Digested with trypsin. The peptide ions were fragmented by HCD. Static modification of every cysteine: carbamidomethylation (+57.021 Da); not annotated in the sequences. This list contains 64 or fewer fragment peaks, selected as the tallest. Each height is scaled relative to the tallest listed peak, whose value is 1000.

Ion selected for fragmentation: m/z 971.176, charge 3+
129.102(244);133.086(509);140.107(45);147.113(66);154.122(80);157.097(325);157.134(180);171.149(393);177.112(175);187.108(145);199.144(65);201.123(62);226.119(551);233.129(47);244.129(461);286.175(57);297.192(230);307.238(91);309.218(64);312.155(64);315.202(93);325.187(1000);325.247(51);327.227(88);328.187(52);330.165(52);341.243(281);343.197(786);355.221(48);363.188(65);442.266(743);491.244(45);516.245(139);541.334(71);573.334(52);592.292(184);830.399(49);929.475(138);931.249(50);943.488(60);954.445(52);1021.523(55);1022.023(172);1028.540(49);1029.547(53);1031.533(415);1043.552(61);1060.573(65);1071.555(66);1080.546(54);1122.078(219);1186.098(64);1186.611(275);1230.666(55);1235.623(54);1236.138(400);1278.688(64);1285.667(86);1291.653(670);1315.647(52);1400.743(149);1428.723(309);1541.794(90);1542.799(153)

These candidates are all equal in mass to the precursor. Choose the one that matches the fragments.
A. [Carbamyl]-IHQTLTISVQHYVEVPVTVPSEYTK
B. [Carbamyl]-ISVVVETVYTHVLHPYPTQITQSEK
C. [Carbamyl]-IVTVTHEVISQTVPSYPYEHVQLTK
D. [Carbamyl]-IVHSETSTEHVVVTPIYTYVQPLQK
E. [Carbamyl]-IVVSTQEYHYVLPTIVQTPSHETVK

B, which is [Carbamyl]-ISVVVETVYTHVLHPYPTQITQSEK.

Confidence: 0.90
Assignments: 129.102: a1 | 147.113: y1 | 157.097: b1 | 171.149: internal VV-CO | 187.108: internal SV | 199.144: internal VV | 201.123: internal TV | 226.119: b2-H2O | 244.129: b2 | 286.175: internal SVV | 312.155: internal VET-H2O | 315.202: a3 | 325.187: b3-H2O | 328.187: internal VVE | 330.165: internal VET | 343.197: b3 | 363.188: y3 | 442.266: b4 | 491.244: y4 | 541.334: b5 | 592.292: y5 | 1021.523: y17++ | 1031.533: y9 | 1186.098: y20++ | 1235.623: y21++ | 1291.653: y11 | 1428.723: y12 | 1541.794: y13 | 1542.799: y13 M+1